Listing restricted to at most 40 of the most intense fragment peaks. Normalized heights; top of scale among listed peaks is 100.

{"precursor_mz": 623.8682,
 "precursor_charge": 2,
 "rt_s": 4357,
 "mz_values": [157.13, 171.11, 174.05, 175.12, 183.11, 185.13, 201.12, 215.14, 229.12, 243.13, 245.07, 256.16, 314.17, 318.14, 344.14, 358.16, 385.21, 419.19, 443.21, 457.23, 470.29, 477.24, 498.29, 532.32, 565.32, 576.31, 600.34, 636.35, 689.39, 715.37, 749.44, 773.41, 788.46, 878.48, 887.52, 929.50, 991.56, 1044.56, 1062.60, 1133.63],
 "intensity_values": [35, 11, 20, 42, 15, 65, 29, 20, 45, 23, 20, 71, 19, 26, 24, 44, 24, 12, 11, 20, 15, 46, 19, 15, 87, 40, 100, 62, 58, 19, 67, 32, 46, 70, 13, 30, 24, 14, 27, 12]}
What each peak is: 175.12 is y1, 565.32 is y5, 636.35 is y6, 749.44 is y7, 878.48 is y8, 991.56 is y9, 1062.60 is y10, 185.13 is b2, 256.16 is b3, 498.29 is b5, 157.13 is a2, 470.29 is a5, 215.14 is int LE-CO, 243.13 is int LE, 314.17 is int ALE, 385.21 is int AALE
Interpretation: IAALELAPHGVR
Confidence: very high
Modifications: none; Formula: C56H95N17O15; Cleavages seen: 7 of 11; Neutral mass: 1245.722 Da; Order not shown by the fragments: I1-A2, P8-V11

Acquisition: Enzymatic digestion was performed using trypsin. The data come from Q Exactive.